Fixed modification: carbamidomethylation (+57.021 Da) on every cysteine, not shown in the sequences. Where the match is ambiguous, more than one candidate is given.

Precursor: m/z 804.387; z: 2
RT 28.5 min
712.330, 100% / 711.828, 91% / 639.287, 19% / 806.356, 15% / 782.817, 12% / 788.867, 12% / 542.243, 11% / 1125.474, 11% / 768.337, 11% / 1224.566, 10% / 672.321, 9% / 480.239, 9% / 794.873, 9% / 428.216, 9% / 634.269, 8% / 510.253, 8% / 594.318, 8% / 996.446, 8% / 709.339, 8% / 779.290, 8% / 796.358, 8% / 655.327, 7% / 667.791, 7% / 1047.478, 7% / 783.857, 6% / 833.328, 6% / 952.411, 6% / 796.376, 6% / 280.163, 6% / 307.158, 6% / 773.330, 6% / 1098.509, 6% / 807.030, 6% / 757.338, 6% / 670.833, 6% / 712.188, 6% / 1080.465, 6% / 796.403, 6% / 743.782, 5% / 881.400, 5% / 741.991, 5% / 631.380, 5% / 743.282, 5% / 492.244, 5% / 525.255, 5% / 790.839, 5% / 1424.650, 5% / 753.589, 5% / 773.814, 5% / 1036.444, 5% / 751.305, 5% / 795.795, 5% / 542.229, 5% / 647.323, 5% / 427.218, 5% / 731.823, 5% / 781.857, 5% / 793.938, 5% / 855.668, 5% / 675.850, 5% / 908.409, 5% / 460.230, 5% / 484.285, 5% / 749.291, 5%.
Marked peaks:
712.330 y12++ 13C
711.828 y12++
639.287 y5+
542.243 PTVED internal
1125.474 y9+
768.337 y6+
1224.566 y10+
510.253 y4+
594.318 b6-H2O+
996.446 y8+
709.339 b7-H2O+
655.327 PTVEDL internal
1098.509 b10+
492.244 y4-H2O+
751.305 y6-NH3+
427.218 PTVE internal
Rank 1: GKPTVEDLEEFSEK
Posterior probability: 99%
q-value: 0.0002 | Measured neutral mass: 1606.759 Da | Specificity: one end was not made by the enzyme | Residues the ladder does not order: G1-K2, P3-T4, D7-L8, F11-K14

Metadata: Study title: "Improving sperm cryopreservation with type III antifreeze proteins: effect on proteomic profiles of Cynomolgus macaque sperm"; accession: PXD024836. The sample: organism: Macaca fascicularis; material: sperm. The enzyme used for digestion was trypsin. Recorded on timsTOF Pro.